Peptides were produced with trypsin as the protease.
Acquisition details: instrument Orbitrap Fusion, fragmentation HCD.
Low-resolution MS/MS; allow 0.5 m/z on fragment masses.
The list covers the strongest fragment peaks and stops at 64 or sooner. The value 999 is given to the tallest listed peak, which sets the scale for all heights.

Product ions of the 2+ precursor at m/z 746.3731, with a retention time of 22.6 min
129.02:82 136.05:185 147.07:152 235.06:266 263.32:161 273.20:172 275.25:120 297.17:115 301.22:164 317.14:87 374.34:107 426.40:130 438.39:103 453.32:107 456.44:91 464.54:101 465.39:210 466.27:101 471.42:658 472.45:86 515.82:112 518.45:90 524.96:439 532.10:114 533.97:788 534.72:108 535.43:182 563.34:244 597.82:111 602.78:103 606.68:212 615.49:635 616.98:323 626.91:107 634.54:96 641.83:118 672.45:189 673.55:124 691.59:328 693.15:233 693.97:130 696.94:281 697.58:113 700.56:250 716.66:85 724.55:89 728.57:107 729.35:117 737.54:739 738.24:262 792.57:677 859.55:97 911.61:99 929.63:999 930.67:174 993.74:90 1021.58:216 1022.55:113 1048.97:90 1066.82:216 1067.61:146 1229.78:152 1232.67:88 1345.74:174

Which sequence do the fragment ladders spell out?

In neutral form, the 2+ precursor at m/z 746.3731 has a mass of 1490.732 Da.

In the y series, reading runs from the C-terminus and begins at water plus a proton (19.018):
y? 374.34: +355.32 = a gap, not read here
y? 471.42: +97.08 = P
y? 634.54: +163.12 = Y
y? 691.59: +57.05 = G
y? 792.57: +100.98 = T
y? 929.63: +137.06 = H
y? 1066.82: +137.19 = H
y? 1229.78: +162.96 = Y
Gap between the last y ion and the whole peptide (MH+): 261.96 = a gap that may be D + F, or D + M(+15.99), or M + M, or V + Y (this step gives no order)

b series, read from the N-terminus, starting from a proton (1.007):
b2 263.32: +262.31 = a gap that may be D + F, or D + M(+15.99), or M + M, or V + Y (this step gives no order)
b3 426.40: +163.08 = Y
b4 563.34: +136.94 = H
b5 700.56: +137.22 = H
b? 1021.58: +321.02 = a gap, not read here
b? 1232.67: +211.09 = a gap that may be N + P (this step gives no order)
b? 1345.74: +113.07 = L/I
Interval from the last b ion to the full peptide (MH+ less H2O): 127.99 = K/Q

Between the cleavages of b 1232.67 and y 374.34, by the precursor mass: 114.26 = a gap consistent with N, or G + G

What the steps support is [262.31 Da]YHHTGYP[114.26 Da]L(K/Q); they leave the rest open. I and L are not distinguished.

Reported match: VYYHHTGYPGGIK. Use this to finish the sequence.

Gap 262.31 -> VY (262.132)
Gap 114.26 -> GG (114.043)
Peptide mass: 1490.731 Da (calculated).

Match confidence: almost certain
Peak identities:
136.05  immonium Y
263.32  b2
374.34  y4
426.40  b3
453.32  y5-H2O
465.39  y9++
471.42  y5
472.45  y5 13C
524.96  y10-H2O++
533.97  y10++
535.43  a4
563.34  b4
615.49  y11++
616.98  b11++
634.54  y6
672.45  a5
691.59  y7
696.94  y12++
700.56  b5
737.54  p-H2O++
792.57  y8
911.61  y9-H2O
929.63  y9
930.67  y9 13C
1021.58  b8
1022.55  b8 13C
1066.82  y10
1229.78  y11
1232.67  b11
1345.74  b12